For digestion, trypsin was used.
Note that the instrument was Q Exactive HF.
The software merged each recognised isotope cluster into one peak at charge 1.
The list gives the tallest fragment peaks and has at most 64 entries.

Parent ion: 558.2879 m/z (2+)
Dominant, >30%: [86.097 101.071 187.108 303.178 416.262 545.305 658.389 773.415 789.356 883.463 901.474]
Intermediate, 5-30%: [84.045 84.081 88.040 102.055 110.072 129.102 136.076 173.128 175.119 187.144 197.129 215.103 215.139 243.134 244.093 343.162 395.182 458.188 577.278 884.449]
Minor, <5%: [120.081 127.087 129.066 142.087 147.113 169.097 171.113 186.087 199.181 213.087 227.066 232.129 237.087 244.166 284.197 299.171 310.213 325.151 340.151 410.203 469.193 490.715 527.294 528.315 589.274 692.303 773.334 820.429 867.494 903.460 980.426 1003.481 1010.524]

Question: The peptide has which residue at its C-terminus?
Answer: The residue is arginine (R).

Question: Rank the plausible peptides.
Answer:
#1 DVQDLEIGAR (very strong, 99%)

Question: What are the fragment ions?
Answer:
187.108 → a(2)
86.097 → L/I immonium
773.415 → y(7)
901.474 → y(8)
883.463 → y(8)-H2O
416.262 → y(4)
658.389 → y(6)
303.178 → y(3)
101.071 → Q immonium
545.305 → y(5)
215.103 → b(2)
884.449 → y(8)-NH3
175.119 → y(1)
244.093 → internal QD
84.045 → E-H2O immonium
215.139 → internal LE-CO
458.188 → b(4)
243.134 → internal LE
343.162 → b(3)
102.055 → E immonium
88.040 → a(1)
129.066 → internal GA
171.113 → internal IG
527.294 → y(5)-H2O
325.151 → b(3)-H2O

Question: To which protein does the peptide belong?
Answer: DUF5666 domain-containing protein (NVIE_001530, A0A060HL68), residues 84 to 93.

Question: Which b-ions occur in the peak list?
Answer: b2, b3 and b4.

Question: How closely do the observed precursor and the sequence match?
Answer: Theory gives m/z 558.2882; the error is then -0.5 ppm.

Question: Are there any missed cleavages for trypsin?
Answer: Zero missed sites.